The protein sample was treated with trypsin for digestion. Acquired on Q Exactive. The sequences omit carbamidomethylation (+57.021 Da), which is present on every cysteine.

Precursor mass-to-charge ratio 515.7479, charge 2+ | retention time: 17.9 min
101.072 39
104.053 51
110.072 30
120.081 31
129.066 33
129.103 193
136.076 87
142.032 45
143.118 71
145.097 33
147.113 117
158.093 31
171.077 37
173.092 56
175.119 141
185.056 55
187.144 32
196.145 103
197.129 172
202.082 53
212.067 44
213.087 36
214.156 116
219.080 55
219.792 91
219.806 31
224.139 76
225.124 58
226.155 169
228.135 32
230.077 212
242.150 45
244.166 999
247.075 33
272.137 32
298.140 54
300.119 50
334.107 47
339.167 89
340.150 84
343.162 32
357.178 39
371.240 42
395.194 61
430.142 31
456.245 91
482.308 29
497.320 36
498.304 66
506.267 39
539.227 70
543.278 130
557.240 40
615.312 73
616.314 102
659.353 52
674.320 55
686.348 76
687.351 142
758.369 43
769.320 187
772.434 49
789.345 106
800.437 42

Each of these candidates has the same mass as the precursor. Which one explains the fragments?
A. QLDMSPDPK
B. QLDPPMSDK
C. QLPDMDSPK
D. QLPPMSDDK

Choice A, QLDMSPDPK. In terms of matched b and y ions, the counts are 8 for A, 5 for B, 4 for C and 3 for D.

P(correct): 0.99
Interpreted peaks: 101.072 (a1) | 104.053 (immonium M) | 129.103 (y1-H2O) | 147.113 (y1) | 213.087 (internal-PD) | 214.156 (a2) | 219.080 (internal-MS) | 224.139 (b2-H2O) | 225.124 (b2-NH3) | 226.155 (y2-H2O) | 242.150 (b2) | 244.166 (y2) | 247.075 (internal-DM) | 300.119 (internal-SPD) | 334.107 (internal-DMS) | 339.167 (b3-H2O) | 340.150 (b3-NH3) | 357.178 (b3) | 456.245 (y4) | 543.278 (y5) | 557.240 (b5-H2O) | 674.320 (y6) | 769.320 (b7-H2O) | 789.345 (y7)